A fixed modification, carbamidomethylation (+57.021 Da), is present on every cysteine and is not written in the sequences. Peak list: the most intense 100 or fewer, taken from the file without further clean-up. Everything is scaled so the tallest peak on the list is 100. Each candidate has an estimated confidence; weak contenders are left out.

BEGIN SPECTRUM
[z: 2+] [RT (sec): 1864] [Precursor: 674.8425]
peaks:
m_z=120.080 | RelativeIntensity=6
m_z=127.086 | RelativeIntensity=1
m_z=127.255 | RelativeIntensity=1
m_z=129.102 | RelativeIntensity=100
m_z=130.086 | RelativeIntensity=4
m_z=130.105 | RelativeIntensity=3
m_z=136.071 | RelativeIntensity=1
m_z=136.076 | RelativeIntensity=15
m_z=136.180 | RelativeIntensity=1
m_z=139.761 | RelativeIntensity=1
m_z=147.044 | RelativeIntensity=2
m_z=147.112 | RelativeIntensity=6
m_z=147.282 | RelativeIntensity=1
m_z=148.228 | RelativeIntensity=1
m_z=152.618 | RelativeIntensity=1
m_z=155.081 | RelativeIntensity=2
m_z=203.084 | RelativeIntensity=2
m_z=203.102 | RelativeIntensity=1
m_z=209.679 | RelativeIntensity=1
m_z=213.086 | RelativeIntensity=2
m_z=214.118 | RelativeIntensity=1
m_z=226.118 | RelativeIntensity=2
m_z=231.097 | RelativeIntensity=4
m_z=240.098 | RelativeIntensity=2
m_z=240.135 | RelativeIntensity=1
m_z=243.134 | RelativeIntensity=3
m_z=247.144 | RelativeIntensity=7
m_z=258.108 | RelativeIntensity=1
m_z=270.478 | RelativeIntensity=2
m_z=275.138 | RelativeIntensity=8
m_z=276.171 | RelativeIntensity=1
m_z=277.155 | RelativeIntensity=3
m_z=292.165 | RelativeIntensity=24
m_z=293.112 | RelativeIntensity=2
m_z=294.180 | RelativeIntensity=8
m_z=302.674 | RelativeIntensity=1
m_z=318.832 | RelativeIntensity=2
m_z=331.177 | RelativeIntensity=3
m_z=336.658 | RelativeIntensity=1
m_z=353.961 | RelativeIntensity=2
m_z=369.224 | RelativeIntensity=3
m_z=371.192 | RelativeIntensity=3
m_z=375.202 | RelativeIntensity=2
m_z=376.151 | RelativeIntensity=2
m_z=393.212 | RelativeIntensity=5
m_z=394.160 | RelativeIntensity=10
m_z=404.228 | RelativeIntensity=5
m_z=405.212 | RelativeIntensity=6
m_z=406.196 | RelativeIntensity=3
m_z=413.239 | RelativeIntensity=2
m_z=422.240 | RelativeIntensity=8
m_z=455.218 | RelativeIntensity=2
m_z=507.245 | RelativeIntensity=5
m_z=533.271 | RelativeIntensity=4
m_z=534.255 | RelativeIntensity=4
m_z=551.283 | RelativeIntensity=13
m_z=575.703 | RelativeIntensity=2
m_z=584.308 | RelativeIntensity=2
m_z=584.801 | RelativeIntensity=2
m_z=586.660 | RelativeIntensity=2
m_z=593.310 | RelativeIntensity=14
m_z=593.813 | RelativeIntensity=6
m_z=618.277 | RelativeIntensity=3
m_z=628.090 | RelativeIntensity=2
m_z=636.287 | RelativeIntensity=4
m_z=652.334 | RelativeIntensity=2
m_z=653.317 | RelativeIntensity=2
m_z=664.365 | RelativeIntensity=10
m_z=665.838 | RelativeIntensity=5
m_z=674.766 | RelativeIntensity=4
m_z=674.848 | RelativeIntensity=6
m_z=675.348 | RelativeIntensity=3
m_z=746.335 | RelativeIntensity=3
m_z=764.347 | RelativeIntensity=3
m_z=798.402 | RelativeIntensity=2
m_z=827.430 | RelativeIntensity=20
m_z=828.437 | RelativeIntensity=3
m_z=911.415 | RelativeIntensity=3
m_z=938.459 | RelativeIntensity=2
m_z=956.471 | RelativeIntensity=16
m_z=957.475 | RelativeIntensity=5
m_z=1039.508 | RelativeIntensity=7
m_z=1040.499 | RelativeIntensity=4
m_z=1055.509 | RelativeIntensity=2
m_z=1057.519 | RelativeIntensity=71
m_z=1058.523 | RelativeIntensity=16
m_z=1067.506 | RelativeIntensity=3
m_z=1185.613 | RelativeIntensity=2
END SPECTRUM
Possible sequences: {"YKTQ[Deamidated]YLEQFK": 0.99}
Chemical formula: C64H93N13O19 | Monoisotopic mass: 1347.6711 Da | Intensity explained: 84% | Backbone bonds with an ion: 9 of 9 | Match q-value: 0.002 | Observed mass: 1347.670 Da
Annotated peaks:
- 120.080: immonium F
- 129.102: y1-H2O
- 130.086: y1-NH3
- 130.105: y1-H2O isotope
- 136.076: immonium Y
- 147.112: y1
- 203.102: int TQ[Deamidated]-CO
- 213.086: int TQ[Deamidated]-H2O
- 231.097: int TQ[Deamidated]
- 240.098: int EQ-H2O
- 243.134: int LE
- 258.108: int EQ
- 275.138: b2-NH3
- 276.171: y2-H2O
- 277.155: y2-NH3
- 292.165: b2
- 293.112: int Q[Deamidated]Y
- 294.180: y2
- 371.192: int LEQ
- 375.202: b3-H2O
- 376.151: int TQ[Deamidated]Y-H2O
- 393.212: b3
- 394.160: int TQ[Deamidated]Y
- 404.228: y3-H2O
- 405.212: y3-NH3
- 406.196: int Q[Deamidated]YL
- 422.240: y3
- 455.218: b7-H2O^2
- 507.245: int TQ[Deamidated]YL
- 533.271: y4-H2O
- 534.255: y4-NH3
- 551.283: y4
- 584.308: y9-H2O^2
- 584.801: y9-NH3^2
- 593.310: y9^2
- 593.813: y9^2 isotope
- 664.365: y5
- 665.838: parent-H2O^2
- 798.402: b6
- 827.430: y6
- 828.437: y6 isotope
- 938.459: y7-H2O
- 956.471: y7
- 957.475: y7 isotope
- 1039.508: y8-H2O
- 1040.499: y8-NH3
- 1055.509: b8
- 1057.519: y8
- 1058.523: y8 isotope
- 1185.613: y9

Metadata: Proteolysis: trypsin. Mass spectrometer used: Orbitrap Fusion.